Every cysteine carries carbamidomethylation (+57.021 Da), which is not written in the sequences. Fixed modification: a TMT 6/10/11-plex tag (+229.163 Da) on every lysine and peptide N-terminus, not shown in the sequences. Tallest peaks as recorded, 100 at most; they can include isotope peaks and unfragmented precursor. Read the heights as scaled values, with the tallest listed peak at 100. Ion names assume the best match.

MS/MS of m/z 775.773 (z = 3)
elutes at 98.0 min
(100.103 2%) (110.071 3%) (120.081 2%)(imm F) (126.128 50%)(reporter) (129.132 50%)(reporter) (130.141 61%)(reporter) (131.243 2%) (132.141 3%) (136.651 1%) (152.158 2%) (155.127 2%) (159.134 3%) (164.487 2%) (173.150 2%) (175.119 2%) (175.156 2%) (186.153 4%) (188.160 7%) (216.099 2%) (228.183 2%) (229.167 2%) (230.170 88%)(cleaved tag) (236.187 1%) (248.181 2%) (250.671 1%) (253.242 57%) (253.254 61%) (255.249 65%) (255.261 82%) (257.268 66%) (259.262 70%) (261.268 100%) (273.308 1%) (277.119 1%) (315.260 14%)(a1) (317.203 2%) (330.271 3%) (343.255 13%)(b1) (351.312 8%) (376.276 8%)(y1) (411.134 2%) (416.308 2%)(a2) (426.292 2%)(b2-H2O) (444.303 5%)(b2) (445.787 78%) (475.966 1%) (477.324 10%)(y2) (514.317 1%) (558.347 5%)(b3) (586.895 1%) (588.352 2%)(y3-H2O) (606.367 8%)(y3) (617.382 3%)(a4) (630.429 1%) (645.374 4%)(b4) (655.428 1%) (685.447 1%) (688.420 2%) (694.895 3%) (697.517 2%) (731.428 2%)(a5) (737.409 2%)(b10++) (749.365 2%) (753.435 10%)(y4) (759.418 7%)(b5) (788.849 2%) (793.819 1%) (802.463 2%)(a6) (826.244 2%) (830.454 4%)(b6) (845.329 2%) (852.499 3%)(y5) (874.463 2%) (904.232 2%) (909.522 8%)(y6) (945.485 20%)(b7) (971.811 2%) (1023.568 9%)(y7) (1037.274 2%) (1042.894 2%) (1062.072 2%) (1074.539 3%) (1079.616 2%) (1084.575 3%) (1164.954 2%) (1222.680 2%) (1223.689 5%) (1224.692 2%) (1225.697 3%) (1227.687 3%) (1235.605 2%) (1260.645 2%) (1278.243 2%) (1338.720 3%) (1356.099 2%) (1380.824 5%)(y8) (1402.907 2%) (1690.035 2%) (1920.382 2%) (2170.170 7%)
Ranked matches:
- LTNSNADKNGVFETK (confidence 90%)
Elemental formula: C93[13C]12H172N23[15N]3O32; Calculated mass: 2324.2945 Da; Matched intensity: 35%; Source protein: Neutral alpha-glucosidase AB (MGAL_10B088361, A0A8B6E2Z9); Measured neutral mass: 2324.297 Da; Order taken from the database: none

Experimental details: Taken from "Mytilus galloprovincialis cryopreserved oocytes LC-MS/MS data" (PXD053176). Sample origin: Mytilus galloprovincialis. Experimental condition: material: oocytes; multiplexed conditions: seawater control, DMSO 1.5 M, ethylene glycol 1.5 M, each cryoprotectant with flash freezing or monitored slow freezing; fraction: 6. Proteolysis: trypsin. Data acquired on LTQ Orbitrap Elite.